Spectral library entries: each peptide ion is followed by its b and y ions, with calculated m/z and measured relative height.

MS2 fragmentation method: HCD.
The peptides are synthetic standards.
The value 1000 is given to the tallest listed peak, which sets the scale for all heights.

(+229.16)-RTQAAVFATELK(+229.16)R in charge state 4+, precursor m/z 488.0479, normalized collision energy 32
652.862	10 b10 2+
632.385	10 y9 2+
596.866	10 y8 2+
592.357	10 b12 3+
547.332	20 y7 2+
537.817	10 b8 2+
502.298	10 b7 2+
488.291	1000 y11 3+
473.798	10 y6 2+
323.234	10 y3 2+
175.119	10 y1

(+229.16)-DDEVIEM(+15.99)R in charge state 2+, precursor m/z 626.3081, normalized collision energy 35
1077.497	17 b7
930.462	776 b6
801.419	586 b5
792.392	34 y6
688.335	1000 b4
663.349	17 y5
589.267	776 b3
460.224	655 b2
345.197	448 b1
322.154	310 y2
175.119	638 y1

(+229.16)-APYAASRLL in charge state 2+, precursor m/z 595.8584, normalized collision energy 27
890.509	683 y8
790.430	24 b6
703.398	73 b5
632.361	98 b4
561.323	49 b3
530.311	219 b8 2+
473.769	390 b7 2+
445.758	49 y8 2+
301.207	1000 b1
245.186	73 y2

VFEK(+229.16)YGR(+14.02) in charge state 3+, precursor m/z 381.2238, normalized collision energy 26
521.798	940 y6 2+
448.758	380 b5 2+
448.264	1000 y5 2+
409.219	90 y3
383.742	260 y4 2+
247.144	60 b2
246.156	30 y2
189.135	40 y1

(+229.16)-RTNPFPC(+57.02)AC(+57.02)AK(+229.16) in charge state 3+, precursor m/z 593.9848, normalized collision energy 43
1179.585	10 y8
1102.567	10 b7
935.464	326 y6
845.483	122 b5
838.411	245 y5
698.415	112 b4
678.381	367 y4
667.321	31 b9 2+
607.344	449 y3
601.362	286 b3
587.305	20 b8 2+
551.787	143 b7 2+
487.319	61 b2
471.772	173 b6 2+
468.236	71 y6 2+
447.313	521 y2
423.245	449 b5 2+
419.709	10 y5 2+
386.271	122 b1
376.276	612 y1
349.711	1000 b4 2+
304.175	20 y3 2+
301.185	531 b3 2+
244.163	71 b2 2+
193.639	61 b1 2+

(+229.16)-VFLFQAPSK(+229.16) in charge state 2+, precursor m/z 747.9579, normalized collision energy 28
1166.677	250 y8
1119.640	20 b8
1019.609	130 y7
935.555	420 b6
906.525	330 y6
864.518	320 b5
759.456	310 y5
736.460	330 b4
631.398	480 y4
589.391	450 b3
583.842	10 y8 2+
560.361	1000 y3
476.307	320 b2
463.308	30 y2
376.276	100 y1
329.239	600 b1

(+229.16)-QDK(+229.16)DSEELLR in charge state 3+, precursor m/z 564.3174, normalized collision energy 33
861.431	10 y7
758.917	240 b9 2+
746.404	170 y6
702.375	410 b8 2+
667.362	80 y9 2+
659.372	10 y5
645.833	530 b7 2+
609.848	320 y8 2+
581.311	260 b6 2+
530.330	100 y4
516.790	70 b5 2+
473.274	1000 b4 2+
415.760	40 b3 2+
401.287	150 y3
358.229	70 b1
288.203	30 y2
175.119	640 y1

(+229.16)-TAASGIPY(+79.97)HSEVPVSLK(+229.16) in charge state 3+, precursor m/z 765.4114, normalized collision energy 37
1224.715	10 y9
1087.656	70 y8
1070.512	110 b8
1000.624	50 y7
871.581	100 y6
827.482	20 b7
782.902	40 y11 2+
772.513	1000 y5
761.861	110 b12 2+
730.430	660 b6
712.326	320 b11 2+
675.460	80 y4
647.805	210 b10 2+
617.346	380 b5
612.861	20 y9 2+
604.289	150 b9 2+
576.392	280 y3
560.324	60 b4
489.360	100 y2
473.292	70 b3
402.255	60 b2
386.760	20 y5 2+
376.276	230 y1
331.218	50 b1